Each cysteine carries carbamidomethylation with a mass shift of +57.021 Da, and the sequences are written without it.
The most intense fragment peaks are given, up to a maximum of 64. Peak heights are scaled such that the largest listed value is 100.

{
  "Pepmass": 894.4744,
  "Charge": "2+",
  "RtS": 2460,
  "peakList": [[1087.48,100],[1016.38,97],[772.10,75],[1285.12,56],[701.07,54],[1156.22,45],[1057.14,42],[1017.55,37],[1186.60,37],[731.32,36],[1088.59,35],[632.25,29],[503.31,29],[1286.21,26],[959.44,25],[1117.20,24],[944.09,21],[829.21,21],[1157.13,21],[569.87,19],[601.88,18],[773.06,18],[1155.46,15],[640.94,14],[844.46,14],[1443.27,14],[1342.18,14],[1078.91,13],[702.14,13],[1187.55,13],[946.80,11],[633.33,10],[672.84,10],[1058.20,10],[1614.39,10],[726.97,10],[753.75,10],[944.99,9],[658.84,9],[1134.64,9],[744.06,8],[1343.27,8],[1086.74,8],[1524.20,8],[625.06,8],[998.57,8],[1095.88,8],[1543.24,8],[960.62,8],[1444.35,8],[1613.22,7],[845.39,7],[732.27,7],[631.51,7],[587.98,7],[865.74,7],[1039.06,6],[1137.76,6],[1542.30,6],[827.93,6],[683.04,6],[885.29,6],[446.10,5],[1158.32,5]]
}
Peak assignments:
| m/z | ion |
|---|---|
| 446.10 | y4 |
| 503.31 | y5 +G |
| 632.25 | y6 +E |
| 731.32 | y7 +V |
| 844.46 | y8 +I |
| 959.44 | y9 +D |
| 1016.38 | y10 +G |
| 1087.48 | y11 +A |
| 1186.60 | y12 +V |
| 701.07 | b6 |
| 772.10 | b7 +A |
| 829.21 | b8 +G |
| 944.09 | b9 +D |
| 1057.14 | b10 +I |
| 1156.22 | b11 +V |
| 683.04 | b6-H2O |
| 885.29 | precursor-H2O^2 |
| 633.33 | y6 isotope |
| 702.14 | b6 isotope |
| 732.27 | y7 isotope |
| 773.06 | b7 isotope |
| 845.39 | y8 isotope |
| 944.99 | b9 isotope |
| 960.62 | y9 isotope |
| 1017.55 | y10 isotope |
| 1058.20 | b10 isotope |
| 1088.59 | y11 isotope |
| 1157.13 | b11 isotope |
| 1187.55 | y12 isotope |
Ranking:
1. LMDELVAGDIVEGTVAR 99%
Mass error: +11.6 ppm | Bond coverage: 9 of 16 | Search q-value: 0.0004 | Protein: SSU ribosomal protein S1P (C8U37_10772, A0A2T5ILJ9) | Position in protein: 204-220

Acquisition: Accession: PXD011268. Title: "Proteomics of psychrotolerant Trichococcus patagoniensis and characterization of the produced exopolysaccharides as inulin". Sample species: Trichococcus patagoniensis. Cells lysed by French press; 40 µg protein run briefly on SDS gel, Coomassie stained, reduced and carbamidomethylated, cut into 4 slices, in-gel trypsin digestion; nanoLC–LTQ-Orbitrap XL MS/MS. Sample conditions: strain: DSM 18806T; material: cells; treatment: growth at 0 °C; extract: French press lysate, in-gel tryptic digest; fraction: gel slice b. The proteins were cleaved with trypsin. Note that fragmentation was by CID. Fragment tolerance: 0.5 m/z.